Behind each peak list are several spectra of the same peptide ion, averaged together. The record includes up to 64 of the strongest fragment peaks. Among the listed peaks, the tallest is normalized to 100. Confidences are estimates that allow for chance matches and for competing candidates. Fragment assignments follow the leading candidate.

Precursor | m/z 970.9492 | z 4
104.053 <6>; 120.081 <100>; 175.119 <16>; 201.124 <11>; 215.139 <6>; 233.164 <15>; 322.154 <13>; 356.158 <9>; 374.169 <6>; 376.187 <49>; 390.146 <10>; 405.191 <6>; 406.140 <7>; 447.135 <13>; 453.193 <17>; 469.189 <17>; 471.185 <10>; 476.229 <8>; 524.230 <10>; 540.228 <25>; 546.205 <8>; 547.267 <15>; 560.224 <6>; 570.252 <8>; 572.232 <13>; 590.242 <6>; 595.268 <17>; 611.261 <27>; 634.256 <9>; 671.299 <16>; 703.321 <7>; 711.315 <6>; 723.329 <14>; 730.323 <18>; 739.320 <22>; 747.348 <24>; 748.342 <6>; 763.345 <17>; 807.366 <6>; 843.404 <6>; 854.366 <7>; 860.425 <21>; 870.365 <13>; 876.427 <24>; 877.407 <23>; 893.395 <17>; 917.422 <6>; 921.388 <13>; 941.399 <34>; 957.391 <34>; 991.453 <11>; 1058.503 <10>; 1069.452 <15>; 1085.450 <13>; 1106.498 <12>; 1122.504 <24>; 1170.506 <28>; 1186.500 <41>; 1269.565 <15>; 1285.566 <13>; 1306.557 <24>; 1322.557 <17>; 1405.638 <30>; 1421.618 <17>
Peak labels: 104.053 (Imm-M); 120.081 (Imm-F); 175.119 (y1); 201.124 (internal VT); 215.139 (internal LT); 322.154 (y2); 376.187 (internal FID); 390.146 (b4); 447.135 (internal DSED); 453.193 (y3); 469.189 (b5-H2O); 524.230 (y4); 595.268 (y5); 634.256 (b6); 723.329 (y6); 730.323 (b7-NH3); 747.348 (b7); 748.342 (b7 iso1); 843.404 (b8-NH3); 860.425 (b8); 870.365 (y7); 893.395 (y8-CH4SO); 957.391 (y8); 1085.450 (y9); 1122.504 (y10-CH4SO); 1186.500 (y10); 1285.566 (y11); 1306.557 (b12); 1405.638 (b13)
Peptide matches:
  SGMNPFLLDSEDVFIDLLTDSGTGAVTQSM(ox)QAAMM(ox)R, probability 0.45
  SGMNPFLLDSEDVFIDLLTDSGTGAVTQSMQAAM(ox)M(ox)R, probability 0.30
  SGMNPFLLDSEDVFIDLLTDSGTGAVTQSM(ox)QAAM(ox)MR, probability 0.10
  SGM(ox)NPFLLDSEDVFIDLLTDSGTGAVTQSMQAAMM(ox)R, probability 0.05
These differ only in where the modification sits.
Organism: Escherichia coli

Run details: Species: Escherichia coli. MS/MS fragmentation: HCD.